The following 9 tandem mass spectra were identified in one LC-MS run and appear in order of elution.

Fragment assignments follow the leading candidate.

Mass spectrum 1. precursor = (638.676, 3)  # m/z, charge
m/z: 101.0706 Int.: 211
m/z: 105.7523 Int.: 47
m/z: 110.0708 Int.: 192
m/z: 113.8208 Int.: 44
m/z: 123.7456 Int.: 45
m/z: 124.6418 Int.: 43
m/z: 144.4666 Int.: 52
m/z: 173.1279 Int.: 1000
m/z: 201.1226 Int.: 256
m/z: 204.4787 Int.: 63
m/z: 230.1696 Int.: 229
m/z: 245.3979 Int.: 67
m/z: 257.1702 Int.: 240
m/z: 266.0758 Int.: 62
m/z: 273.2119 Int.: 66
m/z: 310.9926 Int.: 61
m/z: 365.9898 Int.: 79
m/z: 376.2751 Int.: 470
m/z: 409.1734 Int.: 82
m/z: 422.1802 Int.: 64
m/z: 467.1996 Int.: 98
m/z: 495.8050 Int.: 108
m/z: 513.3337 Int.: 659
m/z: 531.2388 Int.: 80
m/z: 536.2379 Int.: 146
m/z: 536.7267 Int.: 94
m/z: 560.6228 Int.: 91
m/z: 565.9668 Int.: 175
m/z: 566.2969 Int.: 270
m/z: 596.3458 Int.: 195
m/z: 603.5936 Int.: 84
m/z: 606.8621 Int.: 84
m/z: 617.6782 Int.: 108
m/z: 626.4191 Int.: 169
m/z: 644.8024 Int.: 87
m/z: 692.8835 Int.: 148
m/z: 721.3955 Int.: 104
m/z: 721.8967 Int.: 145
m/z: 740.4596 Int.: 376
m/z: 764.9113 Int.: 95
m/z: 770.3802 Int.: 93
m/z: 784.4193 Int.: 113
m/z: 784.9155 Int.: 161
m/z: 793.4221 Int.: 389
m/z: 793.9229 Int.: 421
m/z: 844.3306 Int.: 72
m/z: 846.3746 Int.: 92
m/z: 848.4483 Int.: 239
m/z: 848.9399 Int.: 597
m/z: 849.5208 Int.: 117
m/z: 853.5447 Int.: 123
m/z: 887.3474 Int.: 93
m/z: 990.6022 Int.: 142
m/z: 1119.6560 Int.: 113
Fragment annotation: 376.2751 y1, 513.3337 y2, 257.1702 y2^2, 626.4191 y3, 740.4596 y4, 853.5447 y5, 990.6022 y6, 495.8050 y6^2, 692.8835 y9^2, 721.3955 y10^2, 764.9113 y11^2, 793.4221 y12^2, 201.1226 b2, 531.2388 b10^2, 644.8024 b12^2, 784.4193 y12-H2O^2, 784.9155 y12-NH3^2, 848.4483 y13-H2O^2, 848.9399 y13-NH3^2, 173.1279 a2, 101.0706 Q immonium, 110.0708 H immonium, 230.1696 cleaved tag, 721.8967 y10^2 isotope, 793.9229 y12^2 isotope
Peptide call: TVQGSGHQEHINIHK(tmt)
Confidence: 0.99
Close rivals: none found
Mods: a TMT 6/10/11-plex tag on K15
Source protein: SH3 domain-containing protein (CTTN, A0ABI8AHJ4)
Protein positions: 43-57
Taxon: Felis catus
Order taken from the database: T1-V2, H7-E9

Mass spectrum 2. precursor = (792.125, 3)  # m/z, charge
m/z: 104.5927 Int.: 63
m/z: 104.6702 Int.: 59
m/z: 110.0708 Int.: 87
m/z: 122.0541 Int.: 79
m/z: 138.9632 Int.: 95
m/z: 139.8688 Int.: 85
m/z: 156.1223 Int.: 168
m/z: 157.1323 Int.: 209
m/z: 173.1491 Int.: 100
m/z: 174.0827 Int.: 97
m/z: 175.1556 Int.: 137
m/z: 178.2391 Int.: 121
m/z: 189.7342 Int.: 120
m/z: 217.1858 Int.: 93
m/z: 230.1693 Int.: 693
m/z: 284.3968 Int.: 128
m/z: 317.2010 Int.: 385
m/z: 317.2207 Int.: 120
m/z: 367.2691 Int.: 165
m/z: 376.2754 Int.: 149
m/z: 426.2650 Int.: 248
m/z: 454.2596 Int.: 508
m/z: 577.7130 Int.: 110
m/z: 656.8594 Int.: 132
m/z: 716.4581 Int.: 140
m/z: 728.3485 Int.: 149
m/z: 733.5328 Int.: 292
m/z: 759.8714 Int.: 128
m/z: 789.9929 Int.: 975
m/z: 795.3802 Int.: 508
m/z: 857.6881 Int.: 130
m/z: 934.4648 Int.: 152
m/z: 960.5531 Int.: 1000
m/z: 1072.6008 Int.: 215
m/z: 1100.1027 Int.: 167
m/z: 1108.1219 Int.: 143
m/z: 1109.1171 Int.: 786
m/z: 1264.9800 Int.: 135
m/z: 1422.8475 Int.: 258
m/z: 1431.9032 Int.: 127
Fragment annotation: 376.2754 y1, 733.5328 y2, 367.2691 y2^2, 1431.9032 y6, 716.4581 y6^2, 789.9929 y7^2, 960.5531 y10^2, 317.2010 b1, 454.2596 b2, 795.3802 b5, 426.2650 a2, 110.0708 H immonium, 230.1693 cleaved tag
Peptide call: (tmt)-SHPEDFPEK(tmt)DK(tmt)K(tmt) picked at isotope +1
Confidence: 0.99
Close rivals: none found
Mods: a TMT 6/10/11-plex tag on the N-terminus, a TMT 6/10/11-plex tag on K9, a TMT 6/10/11-plex tag on K11 and a TMT 6/10/11-plex tag on K12
Source protein: NADH dehydrogenase [ubiquinone] 1 subunit C2 (A0ABI7WQY8)
Protein positions: 85-96
Taxon: Felis catus
Order taken from the database: P3-D5, P7-D10

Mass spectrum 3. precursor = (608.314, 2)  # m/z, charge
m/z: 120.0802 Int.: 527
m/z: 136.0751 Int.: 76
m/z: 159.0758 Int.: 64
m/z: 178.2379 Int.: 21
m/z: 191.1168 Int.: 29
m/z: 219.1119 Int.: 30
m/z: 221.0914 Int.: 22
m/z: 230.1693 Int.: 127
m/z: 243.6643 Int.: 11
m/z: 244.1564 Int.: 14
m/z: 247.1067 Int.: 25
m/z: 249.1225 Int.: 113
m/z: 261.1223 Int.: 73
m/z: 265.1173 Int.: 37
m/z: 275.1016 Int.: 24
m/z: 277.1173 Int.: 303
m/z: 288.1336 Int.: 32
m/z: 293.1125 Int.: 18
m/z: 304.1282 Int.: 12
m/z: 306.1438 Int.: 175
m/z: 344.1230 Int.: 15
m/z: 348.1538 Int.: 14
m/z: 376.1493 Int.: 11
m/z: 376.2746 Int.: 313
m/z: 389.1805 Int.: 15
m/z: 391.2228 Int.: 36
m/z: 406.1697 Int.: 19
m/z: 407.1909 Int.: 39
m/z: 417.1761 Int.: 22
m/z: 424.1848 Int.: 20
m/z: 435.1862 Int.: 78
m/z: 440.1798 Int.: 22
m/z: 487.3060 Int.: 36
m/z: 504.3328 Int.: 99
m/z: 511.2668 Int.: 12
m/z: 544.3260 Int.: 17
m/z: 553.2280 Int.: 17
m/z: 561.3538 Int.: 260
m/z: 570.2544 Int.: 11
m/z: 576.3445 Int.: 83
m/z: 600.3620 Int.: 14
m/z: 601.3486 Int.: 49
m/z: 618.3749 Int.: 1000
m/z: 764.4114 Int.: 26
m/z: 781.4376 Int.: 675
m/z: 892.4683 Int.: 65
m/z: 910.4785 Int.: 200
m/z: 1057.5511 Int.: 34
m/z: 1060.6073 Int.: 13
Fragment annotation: 376.2746 y1, 504.3328 y2, 561.3538 y3, 618.3749 y4, 781.4376 y5, 391.2228 y5^2, 910.4785 y6, 1057.5511 y7, 159.0758 b2, 306.1438 b3, 435.1862 b4, 487.3060 y2-NH3, 544.3260 y3-NH3, 600.3620 y4-H2O, 601.3486 y4-NH3, 764.4114 y5-NH3, 892.4683 y6-H2O, 288.1336 b3-H2O, 417.1761 b4-H2O, 407.1909 a4, 191.1168 internal AF-CO, 219.1119 internal AF, 221.0914 internal YG, 249.1225 internal FE-CO, 265.1173 internal EY-CO, 275.1016 internal EY-H2O, 277.1173 internal FE, 293.1125 internal EY, 348.1538 internal AFE, 406.1697 internal YGGQ, 440.1798 internal FEY, 120.0802 F immonium, 136.0751 Y immonium, 230.1693 cleaved tag
Peptide call: SAFEYGGQK(tmt)
Confidence: 0.99
Close rivals: none found
Mods: a TMT 6/10/11-plex tag on K9
Source protein: Multifunctional fusion protein (ALDH4A1, A0ABI7YPM2)
Protein positions: 339-347
Taxon: Felis catus
Order taken from the database: S1-A2

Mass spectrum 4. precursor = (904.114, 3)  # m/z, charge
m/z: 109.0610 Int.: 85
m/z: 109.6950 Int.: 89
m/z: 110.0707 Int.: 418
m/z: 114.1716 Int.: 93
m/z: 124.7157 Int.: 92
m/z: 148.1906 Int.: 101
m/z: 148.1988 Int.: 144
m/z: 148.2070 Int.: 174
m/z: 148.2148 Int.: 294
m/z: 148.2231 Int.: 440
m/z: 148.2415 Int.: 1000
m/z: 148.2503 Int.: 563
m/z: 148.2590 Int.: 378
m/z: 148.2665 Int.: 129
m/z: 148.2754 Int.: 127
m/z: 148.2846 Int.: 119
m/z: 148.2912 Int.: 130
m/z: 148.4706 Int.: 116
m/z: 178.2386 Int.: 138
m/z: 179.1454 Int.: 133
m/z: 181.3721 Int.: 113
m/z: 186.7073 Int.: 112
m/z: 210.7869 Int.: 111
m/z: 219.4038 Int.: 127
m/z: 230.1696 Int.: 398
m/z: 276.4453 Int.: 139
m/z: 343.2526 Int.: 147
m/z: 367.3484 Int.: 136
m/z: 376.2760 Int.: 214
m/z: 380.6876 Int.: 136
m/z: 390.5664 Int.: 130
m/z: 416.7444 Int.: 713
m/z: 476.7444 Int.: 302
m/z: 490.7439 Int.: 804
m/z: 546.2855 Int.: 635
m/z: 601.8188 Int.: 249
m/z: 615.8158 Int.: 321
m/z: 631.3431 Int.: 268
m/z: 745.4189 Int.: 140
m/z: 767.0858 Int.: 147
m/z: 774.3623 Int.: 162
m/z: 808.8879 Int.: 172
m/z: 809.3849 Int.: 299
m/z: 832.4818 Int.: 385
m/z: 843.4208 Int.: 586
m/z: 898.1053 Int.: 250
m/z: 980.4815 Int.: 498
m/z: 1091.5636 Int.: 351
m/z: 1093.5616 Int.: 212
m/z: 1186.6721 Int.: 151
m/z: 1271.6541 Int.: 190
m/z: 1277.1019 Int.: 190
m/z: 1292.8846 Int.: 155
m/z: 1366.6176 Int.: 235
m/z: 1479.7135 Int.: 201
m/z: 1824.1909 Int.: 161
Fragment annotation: 376.2760 y1, 832.4818 y5, 416.7444 y5^2, 1091.5636 y8, 546.2855 y8^2, 1366.6176 y10, 1479.7135 y11, 808.8879 y12^2, 343.2526 b1, 631.3431 b3, 843.4208 b5, 980.4815 b6, 490.7439 b6^2, 1093.5616 b7, 615.8158 b8^2, 898.1053 parent-NH3^3, 110.0707 H immonium, 230.1696 cleaved tag, 809.3849 y12^2 isotope
Peptide call: (tmt)-LC(cam)QPDHIHIC(cam)DGSDGENRK(tmt) picked at isotope +1
Confidence: 0.99
Close rivals: none found
Mods: a TMT 6/10/11-plex tag on the N-terminus, carbamidomethylation on C2, carbamidomethylation on C10 and a TMT 6/10/11-plex tag on K19
Source protein: Phosphoenolpyruvate carboxykinase, cytosolic [GTP] (PCK1, A0ABI7WKA3)
Protein positions: 37-55
Taxon: Felis catus
Order taken from the database: C2-Q3, P4-D5, C10-D11, G12-D14, G15-R18

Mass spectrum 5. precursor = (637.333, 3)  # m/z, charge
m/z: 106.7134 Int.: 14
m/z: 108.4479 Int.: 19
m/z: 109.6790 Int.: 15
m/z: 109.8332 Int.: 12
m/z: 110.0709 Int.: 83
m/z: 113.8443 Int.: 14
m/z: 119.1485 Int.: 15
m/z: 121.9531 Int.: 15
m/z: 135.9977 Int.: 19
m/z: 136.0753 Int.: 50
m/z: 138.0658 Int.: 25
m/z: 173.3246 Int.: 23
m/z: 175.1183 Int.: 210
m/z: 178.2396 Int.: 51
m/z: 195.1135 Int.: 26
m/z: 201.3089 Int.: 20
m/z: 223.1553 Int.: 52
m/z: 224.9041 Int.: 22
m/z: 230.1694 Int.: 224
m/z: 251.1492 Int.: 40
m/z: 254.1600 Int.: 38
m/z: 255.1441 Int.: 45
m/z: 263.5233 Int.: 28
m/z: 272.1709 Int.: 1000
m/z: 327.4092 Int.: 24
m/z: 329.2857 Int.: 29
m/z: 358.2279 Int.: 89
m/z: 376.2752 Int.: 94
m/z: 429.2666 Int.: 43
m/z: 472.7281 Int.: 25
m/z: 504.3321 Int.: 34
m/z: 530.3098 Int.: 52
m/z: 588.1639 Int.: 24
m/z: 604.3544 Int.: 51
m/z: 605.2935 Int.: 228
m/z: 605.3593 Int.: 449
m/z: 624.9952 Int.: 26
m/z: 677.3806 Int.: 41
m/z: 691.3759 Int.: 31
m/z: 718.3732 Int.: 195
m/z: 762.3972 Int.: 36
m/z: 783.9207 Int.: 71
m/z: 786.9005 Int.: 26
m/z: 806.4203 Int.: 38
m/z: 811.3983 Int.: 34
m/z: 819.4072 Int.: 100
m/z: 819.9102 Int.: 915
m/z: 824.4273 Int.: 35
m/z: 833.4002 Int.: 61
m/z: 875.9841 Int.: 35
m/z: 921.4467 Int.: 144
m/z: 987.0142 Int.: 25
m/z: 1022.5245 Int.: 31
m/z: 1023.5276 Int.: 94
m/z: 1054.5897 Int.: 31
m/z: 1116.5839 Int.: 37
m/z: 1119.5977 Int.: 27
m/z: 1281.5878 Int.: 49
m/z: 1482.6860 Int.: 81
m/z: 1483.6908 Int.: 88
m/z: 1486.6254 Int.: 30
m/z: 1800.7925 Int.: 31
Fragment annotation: 175.1183 y1, 272.1709 y2, 358.2279 b1, 429.2666 b2, 530.3098 b3, 677.3806 b4, 806.4203 b5, 921.4467 b6, 762.3972 b9^2, 819.9102 b10^2, 254.1600 y2-H2O, 255.1441 y2-NH3, 811.3983 b10-NH3^2, 718.3732 internal N(deam)MK(tmt)N, 230.1694 cleaved tag
Peptide call: (tmt)-QATFEN(deam)MK(tmt)NDPR
Confidence: 0.98
Close rivals: none found
Mods: a TMT 6/10/11-plex tag on the N-terminus, deamidation on N6 and a TMT 6/10/11-plex tag on K8
Source protein: Sulfotransferase (LOC101091113, A0ABI7XJ22)
Protein positions: 235-246
Taxon: Felis catus
Order taken from the database: M7-N9

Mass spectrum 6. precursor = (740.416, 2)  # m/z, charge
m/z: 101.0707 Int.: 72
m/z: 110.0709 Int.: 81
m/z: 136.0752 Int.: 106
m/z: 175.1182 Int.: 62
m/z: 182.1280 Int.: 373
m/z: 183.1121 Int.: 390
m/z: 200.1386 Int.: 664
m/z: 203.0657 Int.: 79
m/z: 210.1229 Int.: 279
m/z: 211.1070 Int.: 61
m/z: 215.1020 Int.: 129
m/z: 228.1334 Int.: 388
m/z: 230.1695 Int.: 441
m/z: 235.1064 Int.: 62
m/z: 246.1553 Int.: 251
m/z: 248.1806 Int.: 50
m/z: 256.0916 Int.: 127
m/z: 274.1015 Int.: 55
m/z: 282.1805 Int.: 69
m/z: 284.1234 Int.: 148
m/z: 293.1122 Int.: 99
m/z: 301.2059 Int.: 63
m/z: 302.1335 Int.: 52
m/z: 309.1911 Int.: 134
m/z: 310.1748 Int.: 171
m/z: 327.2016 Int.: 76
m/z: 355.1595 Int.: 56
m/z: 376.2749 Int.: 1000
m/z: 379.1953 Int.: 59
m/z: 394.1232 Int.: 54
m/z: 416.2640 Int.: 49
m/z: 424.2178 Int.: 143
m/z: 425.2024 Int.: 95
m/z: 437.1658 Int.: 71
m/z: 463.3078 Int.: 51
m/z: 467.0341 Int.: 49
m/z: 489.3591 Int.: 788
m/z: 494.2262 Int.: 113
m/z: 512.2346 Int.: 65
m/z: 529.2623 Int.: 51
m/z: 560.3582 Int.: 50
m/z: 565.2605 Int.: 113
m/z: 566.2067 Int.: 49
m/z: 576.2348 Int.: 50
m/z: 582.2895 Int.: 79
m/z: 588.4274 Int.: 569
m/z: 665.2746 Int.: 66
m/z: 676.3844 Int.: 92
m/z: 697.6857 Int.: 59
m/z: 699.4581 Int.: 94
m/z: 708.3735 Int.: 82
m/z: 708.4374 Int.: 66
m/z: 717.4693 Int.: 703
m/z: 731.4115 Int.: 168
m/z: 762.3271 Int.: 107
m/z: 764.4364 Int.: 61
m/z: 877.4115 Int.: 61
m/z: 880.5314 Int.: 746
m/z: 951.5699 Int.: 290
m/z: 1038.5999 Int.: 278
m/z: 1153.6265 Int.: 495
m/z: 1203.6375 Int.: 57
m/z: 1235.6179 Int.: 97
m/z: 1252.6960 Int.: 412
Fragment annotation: 376.2749 y1, 489.3591 y2, 588.4274 y3, 717.4693 y4, 880.5314 y5, 951.5699 y6, 1038.5999 y7, 1153.6265 y8, 1252.6960 y9, 676.3844 y10^2, 228.1334 b2, 327.2016 b3, 529.2623 b5, 699.4581 y4-H2O, 210.1229 b2-H2O, 211.1070 b2-NH3, 309.1911 b3-H2O, 310.1748 b3-NH3, 424.2178 b4-H2O, 425.2024 b4-NH3, 512.2346 b5-NH3, 582.2895 b6-H2O, 101.0707 a1, 200.1386 a2, 731.4115 parent-H2O^2, 203.0657 internal DS, 215.1020 internal VD, 235.1064 internal AY, 256.0916 internal DSA-H2O, 274.1015 internal DSA, 284.1234 internal VDS-H2O, 293.1122 internal YE, 302.1335 internal VDS, 437.1658 internal DSAY, 136.0752 Y immonium, 230.1695 cleaved tag
Peptide call: QVVDSAYEVIK(tmt)
Confidence: 0.99
Close rivals: none found
Mods: a TMT 6/10/11-plex tag on K11
Source protein: L-lactate dehydrogenase (LDHA, A0ABI7YCM0)
Protein positions: 262-272
Taxon: Felis catus
Order taken from the database: none

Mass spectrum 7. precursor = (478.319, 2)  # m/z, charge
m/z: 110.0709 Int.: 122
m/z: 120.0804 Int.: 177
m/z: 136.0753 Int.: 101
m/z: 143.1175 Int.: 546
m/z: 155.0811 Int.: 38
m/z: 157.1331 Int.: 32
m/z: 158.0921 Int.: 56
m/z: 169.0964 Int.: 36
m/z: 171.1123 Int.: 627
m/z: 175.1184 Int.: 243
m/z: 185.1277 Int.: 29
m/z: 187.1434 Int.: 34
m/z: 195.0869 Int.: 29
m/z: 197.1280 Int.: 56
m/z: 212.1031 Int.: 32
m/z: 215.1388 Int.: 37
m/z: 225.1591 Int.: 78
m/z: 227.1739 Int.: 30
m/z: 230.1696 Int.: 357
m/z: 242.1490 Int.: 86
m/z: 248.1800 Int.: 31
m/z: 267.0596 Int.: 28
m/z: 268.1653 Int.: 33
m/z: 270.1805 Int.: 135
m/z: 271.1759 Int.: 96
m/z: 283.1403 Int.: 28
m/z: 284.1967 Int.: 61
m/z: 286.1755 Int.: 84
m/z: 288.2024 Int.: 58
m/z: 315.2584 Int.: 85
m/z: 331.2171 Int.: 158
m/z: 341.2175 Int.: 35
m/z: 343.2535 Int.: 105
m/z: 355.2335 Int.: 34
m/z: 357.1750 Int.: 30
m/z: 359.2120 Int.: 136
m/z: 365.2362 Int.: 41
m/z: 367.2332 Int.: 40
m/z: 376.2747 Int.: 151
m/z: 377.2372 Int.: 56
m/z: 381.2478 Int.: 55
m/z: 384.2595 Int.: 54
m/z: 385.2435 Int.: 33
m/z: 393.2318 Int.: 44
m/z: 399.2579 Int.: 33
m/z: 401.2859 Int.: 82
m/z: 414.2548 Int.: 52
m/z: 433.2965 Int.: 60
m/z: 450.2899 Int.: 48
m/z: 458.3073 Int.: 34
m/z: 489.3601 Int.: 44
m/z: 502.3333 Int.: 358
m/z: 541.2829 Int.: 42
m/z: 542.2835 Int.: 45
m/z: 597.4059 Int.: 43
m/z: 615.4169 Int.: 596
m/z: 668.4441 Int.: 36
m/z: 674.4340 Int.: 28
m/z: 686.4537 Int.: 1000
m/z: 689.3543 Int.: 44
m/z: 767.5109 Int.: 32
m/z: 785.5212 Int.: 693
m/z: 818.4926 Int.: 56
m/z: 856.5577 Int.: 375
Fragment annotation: 175.1184 y1, 288.2024 y2, 401.2859 y3, 502.3333 y4, 615.4169 y5, 686.4537 y6, 785.5212 y7, 856.5577 y8, 171.1123 b2, 270.1805 b3, 341.2175 b4, 158.0921 y1-NH3, 271.1759 y2-NH3, 384.2595 y3-NH3, 597.4059 y5-H2O, 767.5109 y7-H2O, 143.1175 a2, 157.1331 internal AL-CO, 185.1277 internal AL, 187.1434 internal LT-CO, 197.1280 internal LT-H2O, 215.1388 internal LT, 227.1739 internal LL, 242.1490 internal AVA, 268.1653 internal ALT-H2O, 284.1967 internal VAL, 286.1755 internal ALT, 355.2335 internal AVAL, 385.2435 internal VALT, 399.2579 internal ALTL
Peptide call: VAVALTLLR
Confidence: 0.99
Close rivals: none found
Mods: none
Order taken from the database: none

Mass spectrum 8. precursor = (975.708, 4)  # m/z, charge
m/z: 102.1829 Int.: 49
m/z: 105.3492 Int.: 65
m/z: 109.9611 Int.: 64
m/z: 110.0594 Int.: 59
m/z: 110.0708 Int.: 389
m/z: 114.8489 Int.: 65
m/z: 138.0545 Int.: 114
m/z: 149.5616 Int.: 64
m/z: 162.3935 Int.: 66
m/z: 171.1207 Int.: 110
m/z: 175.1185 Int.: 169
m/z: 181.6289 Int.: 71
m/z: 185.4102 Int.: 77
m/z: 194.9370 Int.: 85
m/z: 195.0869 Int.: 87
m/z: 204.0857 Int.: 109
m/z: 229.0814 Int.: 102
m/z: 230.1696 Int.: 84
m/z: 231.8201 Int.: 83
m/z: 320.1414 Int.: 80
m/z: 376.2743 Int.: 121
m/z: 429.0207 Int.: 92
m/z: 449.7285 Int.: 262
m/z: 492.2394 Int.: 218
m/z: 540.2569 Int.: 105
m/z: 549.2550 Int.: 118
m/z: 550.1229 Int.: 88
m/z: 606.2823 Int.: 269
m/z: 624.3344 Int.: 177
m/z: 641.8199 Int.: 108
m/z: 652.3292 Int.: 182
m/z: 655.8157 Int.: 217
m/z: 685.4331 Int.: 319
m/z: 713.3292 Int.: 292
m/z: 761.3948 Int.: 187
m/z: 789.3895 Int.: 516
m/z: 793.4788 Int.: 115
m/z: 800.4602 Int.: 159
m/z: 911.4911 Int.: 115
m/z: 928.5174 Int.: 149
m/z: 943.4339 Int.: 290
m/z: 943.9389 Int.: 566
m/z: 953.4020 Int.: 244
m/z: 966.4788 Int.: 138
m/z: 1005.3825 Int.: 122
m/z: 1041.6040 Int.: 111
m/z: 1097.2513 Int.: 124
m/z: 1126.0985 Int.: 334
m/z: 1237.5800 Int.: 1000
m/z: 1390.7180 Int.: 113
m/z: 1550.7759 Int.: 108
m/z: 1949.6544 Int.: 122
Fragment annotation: 175.1185 y1, 685.4331 y6, 800.4602 y7, 928.5174 y8, 1041.6040 y9, 1390.7180 y12, 1237.5800 y21^2, 652.3292 b3, 789.3895 b4, 492.2394 b6^2, 549.2550 b7^2, 606.2823 b8^2, 655.8157 b9^2, 713.3292 b10^2, 953.4020 b22^3, 911.4911 y8-NH3, 540.2569 b7-H2O^2, 624.3344 a3, 761.3948 a4, 195.0869 internal HG, 110.0708 H immonium, 230.1696 cleaved tag
Peptide call: (tmt)-VC(cam)YHHGNNVDPEERDC(cam)PEAFSDIQDVQILGR picked at isotope +1
Confidence: 0.90
Close rivals: none found
Mods: a TMT 6/10/11-plex tag on the N-terminus, carbamidomethylation on C2 and carbamidomethylation on C16
Source protein: FAD dependent oxidoreductase domain-containing protein (PIPOX, A0ABI8ALK1)
Protein positions: 272-302
Taxon: Felis catus
Order taken from the database: V1-Y3, H5-G6, P11-A19, F20-D22, V26-G30

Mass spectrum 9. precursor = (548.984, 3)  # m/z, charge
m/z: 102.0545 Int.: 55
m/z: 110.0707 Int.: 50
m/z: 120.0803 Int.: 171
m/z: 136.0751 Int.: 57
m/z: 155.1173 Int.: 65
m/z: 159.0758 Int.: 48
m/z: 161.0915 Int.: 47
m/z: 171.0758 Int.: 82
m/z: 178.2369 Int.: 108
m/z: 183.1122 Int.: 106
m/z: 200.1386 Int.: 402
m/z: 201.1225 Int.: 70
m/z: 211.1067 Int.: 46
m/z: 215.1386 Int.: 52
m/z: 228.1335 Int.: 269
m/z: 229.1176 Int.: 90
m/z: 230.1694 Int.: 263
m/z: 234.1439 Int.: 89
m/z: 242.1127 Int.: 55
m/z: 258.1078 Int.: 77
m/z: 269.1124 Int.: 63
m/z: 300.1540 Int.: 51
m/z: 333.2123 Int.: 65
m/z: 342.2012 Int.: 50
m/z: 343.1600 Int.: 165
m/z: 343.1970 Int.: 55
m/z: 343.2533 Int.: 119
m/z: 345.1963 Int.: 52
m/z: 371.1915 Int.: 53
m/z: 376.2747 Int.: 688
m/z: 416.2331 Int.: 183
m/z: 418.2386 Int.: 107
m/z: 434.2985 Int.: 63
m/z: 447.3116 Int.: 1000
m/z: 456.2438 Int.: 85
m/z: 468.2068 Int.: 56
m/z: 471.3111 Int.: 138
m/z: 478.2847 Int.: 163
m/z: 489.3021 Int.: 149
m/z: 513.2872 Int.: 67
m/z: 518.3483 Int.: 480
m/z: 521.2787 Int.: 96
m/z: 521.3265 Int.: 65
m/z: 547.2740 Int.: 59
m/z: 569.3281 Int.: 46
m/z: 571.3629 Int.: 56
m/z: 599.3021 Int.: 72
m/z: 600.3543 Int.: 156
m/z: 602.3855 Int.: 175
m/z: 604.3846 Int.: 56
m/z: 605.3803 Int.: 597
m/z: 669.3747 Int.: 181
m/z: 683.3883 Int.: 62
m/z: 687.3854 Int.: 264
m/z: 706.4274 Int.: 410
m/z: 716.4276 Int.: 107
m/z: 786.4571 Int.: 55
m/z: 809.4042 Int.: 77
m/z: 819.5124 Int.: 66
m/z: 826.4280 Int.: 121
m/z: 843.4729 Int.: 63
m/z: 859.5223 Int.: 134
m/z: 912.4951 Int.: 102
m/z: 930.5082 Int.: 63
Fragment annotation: 376.2747 y1, 447.3116 y2, 518.3483 y3, 605.3803 y4, 706.4274 y5, 819.5124 y6, 228.1335 b2, 343.1600 b3, 456.2438 b4, 569.3281 b5, 826.4280 b8, 211.1067 b2-NH3, 809.4042 b8-NH3, 200.1386 a2, 159.0758 internal SA, 201.1225 internal LD-CO, 215.1386 internal IT, 229.1176 internal LD, 258.1078 internal EGA, 300.1540 internal LEG, 342.2012 internal LDL, 343.1970 internal GAIT, 371.1915 internal LEGA, 102.0545 E immonium, 230.1694 cleaved tag
Peptide call: NLDLLEGAITSAAK(tmt)
Confidence: 0.99
Close rivals: none found
Mods: a TMT 6/10/11-plex tag on K14
Source protein: Pantetheinase (VNN1, A0ABI7XA64)
Protein positions: 57-70
Taxon: Felis catus
Order taken from the database: N1-L2, E6-A8

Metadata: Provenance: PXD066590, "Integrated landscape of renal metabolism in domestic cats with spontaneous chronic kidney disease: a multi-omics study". The origin of the sample is Felis catus. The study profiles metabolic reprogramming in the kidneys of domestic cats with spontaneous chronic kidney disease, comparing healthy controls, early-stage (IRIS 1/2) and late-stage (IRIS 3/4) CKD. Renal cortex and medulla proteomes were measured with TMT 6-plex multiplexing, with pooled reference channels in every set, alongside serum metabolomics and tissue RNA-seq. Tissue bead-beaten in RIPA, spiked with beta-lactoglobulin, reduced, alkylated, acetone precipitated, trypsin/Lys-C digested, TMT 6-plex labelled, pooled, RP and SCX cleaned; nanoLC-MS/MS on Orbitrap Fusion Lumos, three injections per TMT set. The sample was digested using trypsin. Measured on Orbitrap Fusion Lumos.